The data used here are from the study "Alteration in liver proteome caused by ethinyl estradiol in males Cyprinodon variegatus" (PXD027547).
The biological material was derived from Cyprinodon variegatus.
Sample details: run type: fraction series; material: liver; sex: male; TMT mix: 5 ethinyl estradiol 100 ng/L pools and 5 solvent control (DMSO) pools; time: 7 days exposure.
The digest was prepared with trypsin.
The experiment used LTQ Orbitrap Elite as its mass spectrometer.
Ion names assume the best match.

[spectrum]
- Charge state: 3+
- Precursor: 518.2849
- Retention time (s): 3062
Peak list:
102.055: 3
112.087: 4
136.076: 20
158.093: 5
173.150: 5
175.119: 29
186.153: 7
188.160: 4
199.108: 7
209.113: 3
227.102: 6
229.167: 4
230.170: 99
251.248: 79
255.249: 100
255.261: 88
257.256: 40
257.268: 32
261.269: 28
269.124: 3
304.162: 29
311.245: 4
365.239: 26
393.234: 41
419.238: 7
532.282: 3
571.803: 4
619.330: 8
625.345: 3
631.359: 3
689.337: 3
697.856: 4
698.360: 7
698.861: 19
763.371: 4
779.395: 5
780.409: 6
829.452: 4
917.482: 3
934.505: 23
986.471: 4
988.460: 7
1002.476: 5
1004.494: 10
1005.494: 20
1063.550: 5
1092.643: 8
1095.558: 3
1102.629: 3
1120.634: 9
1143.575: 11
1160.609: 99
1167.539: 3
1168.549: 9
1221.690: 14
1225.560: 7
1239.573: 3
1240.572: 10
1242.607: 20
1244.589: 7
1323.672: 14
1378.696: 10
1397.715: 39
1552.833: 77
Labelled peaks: 175.12 (y_1); 304.16 (y_2); 934.51 (y_6); 1063.55 (y_7); 532.28 (y_7(2+)); 1160.61 (y_8); 393.23 (b_1); 619.33 (b_3); 763.37 (b_5); 1120.63 (b_6); 625.35 (b_7(2+)); 158.09 (y_1-NH3); 917.48 (y_6-NH3); 1143.58 (y_8-NH3); 571.80 (y_8-H2O(2+)); 1102.63 (b_6-H2O); 365.24 (a_1); 1092.64 (a_6); 1552.83 (precursor); 631.36 (internal-EGSK[+229.1629]); 102.06 (E immonium); 112.09 (R-NH3 immonium); 136.08 (Y immonium); 230.17 (tag ion)
Assignment: [+229.1629]-YPEGSK[+229.1629]EER
P(correct): 0.99
Other possibilities: none
Mods: a TMT 6/10/11-plex tag on the N-terminus and a TMT 6/10/11-plex tag on K6; Formula: C62[13C]8H111N15[15N]2O22; Monoisotopic mass: 1551.8299 Da; Explained intensity: 44%; Cleavages seen: 7 of 8; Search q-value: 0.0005; Observed mass: 1551.833 Da; Order not fixed by the main ion series: G4-S5